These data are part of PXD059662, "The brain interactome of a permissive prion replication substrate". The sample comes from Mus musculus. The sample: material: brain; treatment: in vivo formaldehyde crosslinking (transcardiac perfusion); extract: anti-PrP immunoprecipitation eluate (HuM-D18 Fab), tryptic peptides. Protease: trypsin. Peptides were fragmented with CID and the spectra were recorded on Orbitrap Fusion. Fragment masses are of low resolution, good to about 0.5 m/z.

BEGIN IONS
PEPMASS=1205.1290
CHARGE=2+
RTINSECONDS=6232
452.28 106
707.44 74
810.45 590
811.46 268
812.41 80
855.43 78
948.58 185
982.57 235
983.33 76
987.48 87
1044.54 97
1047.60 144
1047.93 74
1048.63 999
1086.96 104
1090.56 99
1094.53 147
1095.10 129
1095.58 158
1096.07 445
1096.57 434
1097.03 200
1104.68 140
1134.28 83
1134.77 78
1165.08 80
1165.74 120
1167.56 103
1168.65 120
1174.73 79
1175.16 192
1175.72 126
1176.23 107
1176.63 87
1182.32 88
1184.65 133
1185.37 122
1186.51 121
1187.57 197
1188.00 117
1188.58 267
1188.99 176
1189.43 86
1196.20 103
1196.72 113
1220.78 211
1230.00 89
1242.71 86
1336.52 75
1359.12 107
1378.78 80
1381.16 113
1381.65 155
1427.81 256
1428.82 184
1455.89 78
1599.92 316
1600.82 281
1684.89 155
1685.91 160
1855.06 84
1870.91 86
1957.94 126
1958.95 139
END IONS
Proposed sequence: (+304.21)-FSWGAEGQK(+304.21)PGFGYGGR
Confidence: 0.90
Also possible: none found
Modifications: an iTRAQ 8-plex tag on the N-terminus and an iTRAQ 8-plex tag on K9
Formula: C97[13C]14H161N29[15N]2O29
Error: -2.2 ppm
Bond coverage: 6 of 16
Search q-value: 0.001
Observed mass: 2408.243 Da
What each peak is: 452.28: y4 or b1; 707.44: b3-H2O; 810.45: y8; 811.46: y8 isotope; 982.57: b6; 1167.56: b8; 1196.20: parent-H2O^2+; 1242.71: y9; 1427.81: y11; 1428.82: y11 isotope; 1599.92: b9; 1600.82: b9 isotope; 1684.89: y14; 1685.91: y14 isotope; 1870.91: y15; 1957.94: y16; 1958.95: y16 isotope